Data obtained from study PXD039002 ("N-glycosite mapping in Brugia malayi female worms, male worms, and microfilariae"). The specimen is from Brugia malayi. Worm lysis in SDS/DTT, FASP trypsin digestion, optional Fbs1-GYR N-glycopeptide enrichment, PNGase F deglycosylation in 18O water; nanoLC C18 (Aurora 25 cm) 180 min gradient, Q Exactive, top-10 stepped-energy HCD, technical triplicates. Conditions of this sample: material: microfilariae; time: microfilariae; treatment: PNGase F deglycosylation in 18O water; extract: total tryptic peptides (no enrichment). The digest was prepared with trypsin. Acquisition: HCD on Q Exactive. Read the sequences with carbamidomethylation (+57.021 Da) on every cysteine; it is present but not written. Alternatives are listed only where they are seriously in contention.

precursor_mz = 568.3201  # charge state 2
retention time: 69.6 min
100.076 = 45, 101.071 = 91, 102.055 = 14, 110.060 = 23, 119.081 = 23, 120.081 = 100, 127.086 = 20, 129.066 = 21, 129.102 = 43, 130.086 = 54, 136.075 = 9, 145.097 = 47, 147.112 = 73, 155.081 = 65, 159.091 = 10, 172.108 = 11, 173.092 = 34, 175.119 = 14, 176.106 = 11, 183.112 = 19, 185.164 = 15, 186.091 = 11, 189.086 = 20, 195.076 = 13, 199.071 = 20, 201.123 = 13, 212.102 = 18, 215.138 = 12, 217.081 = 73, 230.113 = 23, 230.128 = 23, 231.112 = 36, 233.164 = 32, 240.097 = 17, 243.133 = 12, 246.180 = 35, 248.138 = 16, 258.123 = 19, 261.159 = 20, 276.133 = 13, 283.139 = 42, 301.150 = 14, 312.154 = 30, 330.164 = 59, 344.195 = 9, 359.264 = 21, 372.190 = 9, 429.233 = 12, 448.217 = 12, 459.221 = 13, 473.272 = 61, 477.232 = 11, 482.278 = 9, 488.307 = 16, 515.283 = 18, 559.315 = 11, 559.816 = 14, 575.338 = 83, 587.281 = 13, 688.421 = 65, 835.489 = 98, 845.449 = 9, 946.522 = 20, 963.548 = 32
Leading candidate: ATQFISELVK [almost certain, 99%]
Precursor mass error: -2.5 ppm
Matched intensity: 79%
Observed mass: 1134.626 Da
Order taken from the database: A1-T2
Peak labels: y1 at 147.112; y2 at 246.180; y3 at 359.264; y4 at 488.307; y5 at 575.338; y6 at 688.421; y7 at 835.489; y8 at 963.548; y8^2 at 482.278; b2 at 173.092; b3 at 301.150; b4 at 448.217; y1-18 at 129.102; y1-17 at 130.086; y8-17 at 946.522; y8-18^2 at 473.272; b2-18 at 155.081; b3-18 at 283.139; a2 at 145.097; precursor-18^2 at 559.315; int. IS-18 at 183.112; int. SE-28 at 189.086; int. SE-18 at 199.071; int. IS at 201.123; int. TQ-18 at 212.102; int. EL-28 at 215.138; int. SE at 217.081; int. TQ at 230.113; int. FI-28 at 233.164; int. EL at 243.133; int. QF-28 at 248.138; int. FI at 261.159; int. QF at 276.133; int. ISE-18 at 312.154; int. ISE at 330.164; int. SELV at 429.233; int. FISE at 477.232; imm(Q) at 101.071; imm(E) at 102.055; imm(F) at 120.081; precursor-18^2 isotope at 559.816